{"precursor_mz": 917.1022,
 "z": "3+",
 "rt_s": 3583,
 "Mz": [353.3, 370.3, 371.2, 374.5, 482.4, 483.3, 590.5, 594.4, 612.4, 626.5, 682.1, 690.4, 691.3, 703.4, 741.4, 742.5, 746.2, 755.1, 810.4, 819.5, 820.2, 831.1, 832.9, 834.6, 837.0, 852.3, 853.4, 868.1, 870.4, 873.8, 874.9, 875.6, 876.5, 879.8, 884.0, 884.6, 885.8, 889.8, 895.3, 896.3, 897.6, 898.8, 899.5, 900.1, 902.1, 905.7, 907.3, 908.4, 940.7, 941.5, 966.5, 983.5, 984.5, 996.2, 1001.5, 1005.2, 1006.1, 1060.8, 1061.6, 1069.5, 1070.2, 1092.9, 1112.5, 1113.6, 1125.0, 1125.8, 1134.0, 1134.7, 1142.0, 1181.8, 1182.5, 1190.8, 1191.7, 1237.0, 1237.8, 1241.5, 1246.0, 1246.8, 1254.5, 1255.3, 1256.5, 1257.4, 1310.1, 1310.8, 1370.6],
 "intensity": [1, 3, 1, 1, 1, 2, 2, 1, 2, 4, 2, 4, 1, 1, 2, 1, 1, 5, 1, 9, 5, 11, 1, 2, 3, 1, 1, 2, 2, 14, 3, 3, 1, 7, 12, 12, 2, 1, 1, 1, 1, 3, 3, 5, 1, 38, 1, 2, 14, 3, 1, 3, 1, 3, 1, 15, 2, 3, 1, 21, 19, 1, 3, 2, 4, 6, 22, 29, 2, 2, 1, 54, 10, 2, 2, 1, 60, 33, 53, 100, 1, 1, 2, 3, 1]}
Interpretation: IQQLEEELEEEQSNSEMLTDKAR [confident]
Modifications: none; Formula: C112H185N31O47S; Monoisotopic mass: 2748.2760 Da; Precursor error: +3.2 ppm; Explained intensity: 39%; Cleavages seen: 11 of 22; Precursor neutral mass: 2748.285 Da; Order not fixed by the main ion series: I1-Q2, S13-R23
Assigned peaks:
370.3	b3
371.2	b3 iso1
483.3	b4
612.4	b5
626.5	y11^2
690.4	y12^2
755.1	y13^2
819.5	y14^2
831.1	y21-18^3 or y21-17^3
837.0	y21^3
870.4	b7
873.8	y22-18^3 or y22-17^3
884.0	y15^2
940.7	y16^2
983.5	b8
984.5	b8 iso1
1005.2	y17^2
1069.5	y18^2
1112.5	b9
1113.6	b9 iso1
1125.0	y19-18^2
1134.0	y19^2
1190.8	y20^2
1254.5	y21^2

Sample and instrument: Organism: Magallana gigas. The sample: material: gill mitochondria. Digested with trypsin. Ions fragmented via CID. Expect fragment mass errors of up to 0.5 m/z.